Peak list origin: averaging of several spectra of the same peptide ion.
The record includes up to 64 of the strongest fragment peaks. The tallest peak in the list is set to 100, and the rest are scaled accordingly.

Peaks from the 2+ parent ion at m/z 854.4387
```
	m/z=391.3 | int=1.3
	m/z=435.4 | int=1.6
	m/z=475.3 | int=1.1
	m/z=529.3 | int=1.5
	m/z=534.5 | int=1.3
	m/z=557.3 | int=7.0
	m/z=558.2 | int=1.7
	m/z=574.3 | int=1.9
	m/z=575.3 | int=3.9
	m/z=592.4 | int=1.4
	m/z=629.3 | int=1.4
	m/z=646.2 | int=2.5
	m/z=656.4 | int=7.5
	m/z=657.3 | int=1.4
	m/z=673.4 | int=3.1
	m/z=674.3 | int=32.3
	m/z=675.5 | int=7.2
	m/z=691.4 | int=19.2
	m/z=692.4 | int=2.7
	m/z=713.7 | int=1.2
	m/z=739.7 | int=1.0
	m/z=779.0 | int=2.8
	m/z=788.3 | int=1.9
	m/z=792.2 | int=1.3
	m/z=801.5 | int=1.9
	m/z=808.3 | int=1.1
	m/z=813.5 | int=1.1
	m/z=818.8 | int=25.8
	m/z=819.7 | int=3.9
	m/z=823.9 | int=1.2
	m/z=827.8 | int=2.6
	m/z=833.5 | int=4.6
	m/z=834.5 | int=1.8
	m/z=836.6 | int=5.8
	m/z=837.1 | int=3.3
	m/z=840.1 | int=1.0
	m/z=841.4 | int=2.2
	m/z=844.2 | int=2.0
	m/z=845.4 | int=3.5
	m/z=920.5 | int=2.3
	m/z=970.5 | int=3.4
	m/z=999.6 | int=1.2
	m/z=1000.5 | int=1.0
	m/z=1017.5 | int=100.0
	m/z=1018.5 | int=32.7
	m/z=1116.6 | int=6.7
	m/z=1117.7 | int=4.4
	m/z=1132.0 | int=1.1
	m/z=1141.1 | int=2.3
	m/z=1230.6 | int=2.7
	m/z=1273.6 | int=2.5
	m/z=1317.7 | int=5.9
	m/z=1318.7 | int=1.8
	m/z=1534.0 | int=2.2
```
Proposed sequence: AGYVSNVPSPSDVFLR
P(correct): 99%
PTMs: none
Chemical formula: C77H118N20O24
Intensity explained: 76%
Backbone bonds with an ion: 8 of 15
Protein: Histone deacetylase clr3 (clr3, P56523)
Species: Schizosaccharomyces pombe
Fragment ions:
ion	m/z
y7	833.5
y8	920.5
y9	1017.5
y10	1116.6
y11	1230.6
y12	1317.7
y15^2	818.8
b7	691.4
b13	1273.6
b6-18	574.3
b6-17	575.3
b7-18	673.4
b7-17	674.3
p-18^2	845.4
b7 isotope	692.4
y7 isotope	834.5
y9 isotope	1018.5
y10 isotope	1117.7
y12 isotope	1318.7

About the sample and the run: The analysed material came from Schizosaccharomyces pombe. The method of fragmentation was CID. Expect fragment mass errors of up to 0.5 m/z.